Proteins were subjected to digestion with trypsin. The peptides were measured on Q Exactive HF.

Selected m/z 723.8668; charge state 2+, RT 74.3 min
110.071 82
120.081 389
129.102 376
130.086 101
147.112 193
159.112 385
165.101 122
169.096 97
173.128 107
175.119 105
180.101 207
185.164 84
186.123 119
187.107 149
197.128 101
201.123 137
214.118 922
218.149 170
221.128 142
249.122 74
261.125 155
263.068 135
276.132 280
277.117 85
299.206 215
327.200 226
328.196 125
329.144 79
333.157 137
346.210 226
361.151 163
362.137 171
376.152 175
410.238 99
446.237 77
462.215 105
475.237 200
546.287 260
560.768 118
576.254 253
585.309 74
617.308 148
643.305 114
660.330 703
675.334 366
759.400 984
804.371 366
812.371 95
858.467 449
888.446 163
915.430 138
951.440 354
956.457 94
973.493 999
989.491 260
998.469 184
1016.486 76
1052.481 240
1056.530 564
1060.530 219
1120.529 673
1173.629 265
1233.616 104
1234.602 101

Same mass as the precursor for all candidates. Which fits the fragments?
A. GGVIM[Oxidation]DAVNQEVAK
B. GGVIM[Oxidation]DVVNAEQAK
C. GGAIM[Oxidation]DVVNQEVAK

B.

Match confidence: confident
Peak labels: {"147.11": "y(1)+", "218.15": "y(2)+", "346.21": "y(3)+", "546.29": "y(5)+", "660.33": "y(6)+", "759.40": "y(7)+", "858.47": "y(8)+", "973.49": "y(9)+", "1120.53": "y(10)+", "560.77": "y(10)++", "1233.62": "y(11)+", "617.31": "y(11)++", "214.12": "b(3)+", "327.20": "b(4)+", "129.10": "y(1)-H2O+", "130.09": "y(1)-NH3+", "201.12": "y(2)-NH3+", "328.20": "y(3)-H2O+", "643.31": "y(6)-NH3+", "956.46": "y(9)-NH3+", "1056.53": "y(10)-CH4SO+", "585.31": "y(11)-CH4SO++", "410.24": "b(5)-CH4SO+", "186.12": "a(3)+", "299.21": "a(4)+", "261.13": "int. IM[Oxidation]", "263.07": "int. M[Oxidation]D", "329.14": "int. AEQ", "362.14": "int. M[Oxidation]DV", "376.15": "int. IM[Oxidation]D"}
Apparently also in the isolation window: SVEEKADGVTVTFEVNGEEK/3 at m/z 723.02, with b(2)+ 187.11, y(6)+ 675.33, y(7)+ 804.37, y(8)+ 951.44, b(10)+ 1016.49, y(9)+ 1052.48